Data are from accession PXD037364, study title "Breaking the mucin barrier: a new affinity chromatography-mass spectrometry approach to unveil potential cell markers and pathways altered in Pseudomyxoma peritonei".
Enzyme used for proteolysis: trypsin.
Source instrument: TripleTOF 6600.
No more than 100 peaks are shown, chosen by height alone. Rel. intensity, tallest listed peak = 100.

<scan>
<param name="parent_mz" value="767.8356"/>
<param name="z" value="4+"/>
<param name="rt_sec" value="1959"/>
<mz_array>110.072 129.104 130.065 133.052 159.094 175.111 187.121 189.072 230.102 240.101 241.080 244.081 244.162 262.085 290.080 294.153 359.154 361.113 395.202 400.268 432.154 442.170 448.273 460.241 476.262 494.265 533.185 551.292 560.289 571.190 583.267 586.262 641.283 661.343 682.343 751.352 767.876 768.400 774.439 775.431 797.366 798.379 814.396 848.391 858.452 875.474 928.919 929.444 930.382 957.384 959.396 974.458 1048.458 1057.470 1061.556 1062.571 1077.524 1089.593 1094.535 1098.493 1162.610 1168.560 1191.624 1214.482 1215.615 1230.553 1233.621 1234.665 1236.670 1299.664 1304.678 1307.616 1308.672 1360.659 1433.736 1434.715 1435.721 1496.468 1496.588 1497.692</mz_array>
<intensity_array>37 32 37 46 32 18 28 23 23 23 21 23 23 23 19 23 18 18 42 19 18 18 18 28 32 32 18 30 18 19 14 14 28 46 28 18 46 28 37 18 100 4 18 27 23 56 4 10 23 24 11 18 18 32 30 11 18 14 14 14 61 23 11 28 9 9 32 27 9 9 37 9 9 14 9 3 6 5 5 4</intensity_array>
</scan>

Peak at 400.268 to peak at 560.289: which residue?
The observed gap, 160.021, agrees with the residue mass of cysteine (C) with carbamidomethylation, 160.031.

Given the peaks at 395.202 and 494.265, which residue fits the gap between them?
A residue mass of 99.068, that of valine (V), matches the observed gap of 99.063.

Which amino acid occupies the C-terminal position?
It is lysine (K).

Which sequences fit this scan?
VGHTVGMDC(cam)QEC(cam)TC(cam)EAATWTLTC(cam)RPK
Probability correct: 99%

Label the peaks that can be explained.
[(110.07, "imm. H"), (129.10, "a2"), (159.09, "imm. W"), (244.16, "y2"), (262.09, "int. C(cam)T"), (290.08, "int. EC(cam)"), (294.15, "b3"), (395.20, "b4"), (400.27, "y3"), (432.15, "int. C(cam)EAA"), (476.26, "b5-H2O"), (494.27, "b5"), (551.29, "b6"), (560.29, "y4"), (661.34, "y5"), (682.34, "b7"), (774.44, "y6"), (797.37, "b8"), (858.45, "y7-NH3"), (875.47, "y7"), (957.38, "b9"), (1061.56, "y8"), (1162.61, "y9"), (1214.48, "b11"), (1215.62, "y10-H2O"), (1233.62, "y10"), (1304.68, "y11"), (1433.74, "y12")]

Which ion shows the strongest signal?
Assignment for m/z 797.366: b8, i.e. the first 8 residues (VGHTVGMD), charge 1+.

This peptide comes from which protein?
Mucin-5AC (MUC5AC, P98088, Homo sapiens), residues 5288 to 5313.